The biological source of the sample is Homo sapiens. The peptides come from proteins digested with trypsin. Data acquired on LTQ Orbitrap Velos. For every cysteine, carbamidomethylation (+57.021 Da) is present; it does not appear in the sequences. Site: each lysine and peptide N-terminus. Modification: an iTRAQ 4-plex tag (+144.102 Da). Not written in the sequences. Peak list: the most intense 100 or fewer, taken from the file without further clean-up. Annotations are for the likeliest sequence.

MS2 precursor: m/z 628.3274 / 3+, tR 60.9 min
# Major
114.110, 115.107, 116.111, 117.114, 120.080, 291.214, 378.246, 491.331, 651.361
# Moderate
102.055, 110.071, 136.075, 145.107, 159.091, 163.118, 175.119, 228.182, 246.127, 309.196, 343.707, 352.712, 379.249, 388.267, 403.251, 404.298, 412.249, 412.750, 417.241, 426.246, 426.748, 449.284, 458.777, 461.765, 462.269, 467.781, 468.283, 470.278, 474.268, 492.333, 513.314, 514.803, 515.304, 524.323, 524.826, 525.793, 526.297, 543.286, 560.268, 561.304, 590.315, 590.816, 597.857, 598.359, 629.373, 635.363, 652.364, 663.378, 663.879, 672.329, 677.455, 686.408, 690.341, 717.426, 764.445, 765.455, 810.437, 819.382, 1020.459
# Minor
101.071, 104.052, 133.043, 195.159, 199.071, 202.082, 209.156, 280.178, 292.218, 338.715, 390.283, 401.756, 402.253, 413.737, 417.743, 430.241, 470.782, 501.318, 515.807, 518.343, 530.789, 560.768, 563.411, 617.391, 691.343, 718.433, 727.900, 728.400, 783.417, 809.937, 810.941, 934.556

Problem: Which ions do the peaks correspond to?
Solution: 102.055 is imm(E), 114.110 is reporter, 115.107 is reporter, 116.111 is reporter, 117.114 is reporter, 133.043 is imm(C(cam)), 145.107 is cleaved tag, 291.214 is y1, 292.218 is y1 13C, 378.246 is y2, 379.249 is y2 13C, 474.268 is b3, 491.331 is y3, 492.333 is y3 13C, 543.286 is b4-H2O, 561.304 is b4, 651.361 is y4, 652.364 is y4 13C, 672.329 is b5-H2O, 690.341 is b5, 691.343 is b5 13C, 764.445 is y5, 765.455 is y5 13C, 819.382 is b6, 1020.459 is b8

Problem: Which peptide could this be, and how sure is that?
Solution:
1) ETVSEESNVLCLSK, 0.99

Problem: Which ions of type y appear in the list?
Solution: y1, y2, y3, y4 and y5.